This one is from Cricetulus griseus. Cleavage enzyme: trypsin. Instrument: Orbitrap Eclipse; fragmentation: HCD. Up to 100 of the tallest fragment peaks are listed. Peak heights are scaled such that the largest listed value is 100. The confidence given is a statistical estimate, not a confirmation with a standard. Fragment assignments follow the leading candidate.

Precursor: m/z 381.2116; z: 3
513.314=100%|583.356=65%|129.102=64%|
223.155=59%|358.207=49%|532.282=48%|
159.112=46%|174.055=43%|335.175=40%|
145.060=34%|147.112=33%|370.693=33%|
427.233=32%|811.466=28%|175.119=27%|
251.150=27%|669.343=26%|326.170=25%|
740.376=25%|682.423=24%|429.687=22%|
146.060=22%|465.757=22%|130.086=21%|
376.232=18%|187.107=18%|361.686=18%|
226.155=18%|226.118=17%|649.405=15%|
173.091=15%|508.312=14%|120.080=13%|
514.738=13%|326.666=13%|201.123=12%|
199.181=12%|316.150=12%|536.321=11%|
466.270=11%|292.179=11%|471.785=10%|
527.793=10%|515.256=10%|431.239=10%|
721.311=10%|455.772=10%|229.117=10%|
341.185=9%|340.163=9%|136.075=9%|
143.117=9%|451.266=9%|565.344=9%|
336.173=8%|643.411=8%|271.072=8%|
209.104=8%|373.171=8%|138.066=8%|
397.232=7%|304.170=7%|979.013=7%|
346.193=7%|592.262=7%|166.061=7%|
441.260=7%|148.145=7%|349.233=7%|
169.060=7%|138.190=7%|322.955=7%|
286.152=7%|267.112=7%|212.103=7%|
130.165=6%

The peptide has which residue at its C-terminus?
That is lysine (K).

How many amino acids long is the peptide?
A total of 11 residues.

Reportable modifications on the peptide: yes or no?
No, none to report.

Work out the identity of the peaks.
ion	m/z
y1-H2O	129.102
y1-NH3	130.086
b2	145.060
y1	147.112
y5^2+	292.179
int SVE	316.150
int EVP	326.170
y3-NH3	341.185
y3	358.207
int GSVE	373.171
y7-H2O^2+	397.232
y8^2+	455.772
y10^2+	527.793
y5	583.356
y6	682.423
y7	811.466

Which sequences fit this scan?
SGSVEVPKPNK (prob. 99%)

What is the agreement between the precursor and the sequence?
The theoretical value, m/z 381.2119, yields a relative error of -0.8 ppm.